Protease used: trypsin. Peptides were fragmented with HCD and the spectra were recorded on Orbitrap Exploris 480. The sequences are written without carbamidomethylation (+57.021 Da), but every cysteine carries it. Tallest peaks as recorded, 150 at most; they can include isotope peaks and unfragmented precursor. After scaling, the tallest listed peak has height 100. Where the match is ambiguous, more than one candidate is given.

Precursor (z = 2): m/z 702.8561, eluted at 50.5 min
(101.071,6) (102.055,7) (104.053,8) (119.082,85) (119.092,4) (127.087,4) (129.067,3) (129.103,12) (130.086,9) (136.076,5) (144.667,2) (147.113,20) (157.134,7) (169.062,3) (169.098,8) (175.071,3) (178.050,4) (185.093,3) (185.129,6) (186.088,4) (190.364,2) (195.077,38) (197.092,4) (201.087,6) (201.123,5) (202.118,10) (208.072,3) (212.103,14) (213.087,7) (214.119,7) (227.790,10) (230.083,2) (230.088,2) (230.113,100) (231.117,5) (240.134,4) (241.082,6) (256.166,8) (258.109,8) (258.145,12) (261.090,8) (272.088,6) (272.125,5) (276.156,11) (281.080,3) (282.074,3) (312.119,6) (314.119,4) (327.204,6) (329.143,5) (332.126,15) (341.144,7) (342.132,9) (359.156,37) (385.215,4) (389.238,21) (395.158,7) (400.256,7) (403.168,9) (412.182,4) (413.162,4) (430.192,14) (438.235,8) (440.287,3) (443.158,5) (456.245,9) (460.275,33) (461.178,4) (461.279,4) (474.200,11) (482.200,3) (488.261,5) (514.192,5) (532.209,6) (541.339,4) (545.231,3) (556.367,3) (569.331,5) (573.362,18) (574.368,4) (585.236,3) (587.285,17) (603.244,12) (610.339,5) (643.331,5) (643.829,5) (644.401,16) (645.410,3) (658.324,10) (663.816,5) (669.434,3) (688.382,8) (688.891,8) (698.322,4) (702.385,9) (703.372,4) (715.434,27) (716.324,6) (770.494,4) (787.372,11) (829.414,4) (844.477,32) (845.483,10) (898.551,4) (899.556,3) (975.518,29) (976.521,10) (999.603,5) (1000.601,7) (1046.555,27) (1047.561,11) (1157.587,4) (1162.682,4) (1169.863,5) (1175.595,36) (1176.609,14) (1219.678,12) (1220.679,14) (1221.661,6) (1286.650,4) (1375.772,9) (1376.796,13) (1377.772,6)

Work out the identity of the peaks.
Imm-Q 101.071
Imm-E 102.055
Imm-M 104.053
y1-H2O 129.103
y1-NH3 130.086
y1 147.113
AL-CO internal 157.134
AL internal 185.129
EA internal 201.087
a2 202.118
b2-H2O 212.103
b2-NH3 213.087
b2 230.113
b2 iso1 231.117
AAL internal 256.166
QE internal 258.109
y2-H2O 258.145
ME internal 261.090
EAA internal 272.125
y2 276.156
EAM-H2O internal 314.119
AALA internal 327.204
QEA internal 329.143
EAM internal 332.126
b3-H2O 341.144
b3-NH3 342.132
b3 359.156
y3 389.238
b4-H2O 412.182
b4-NH3 413.162
b4 430.192
y4 460.275
y4 iso1 461.279
y9²⁺ 488.261
y5 573.362
y5 iso1 574.368
y12-H2O²⁺ 643.331
y12-H2O²⁺ iso1 643.829
y6 644.401
y6 iso1 645.410
y7 715.434
y8 844.477
y8 iso1 845.483
y9 975.518
y9 iso1 976.521
y10 1046.555
y10 iso1 1047.561
y11-H2O 1157.587
y11 1175.595
y11 iso1 1176.609

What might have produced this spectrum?
TQEAMEAALALEK, 0.99

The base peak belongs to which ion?
Ion: b2. m/z: 230.113. Corresponds to the first 2 residues (TQ), charge 1+.

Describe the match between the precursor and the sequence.
Against the calculated m/z of 702.8556, the error is +0.7 ppm.

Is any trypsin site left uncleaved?
It has none.

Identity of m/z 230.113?
What appears at m/z 230.113 is b2, namely the first 2 residues (TQ), charge 1+.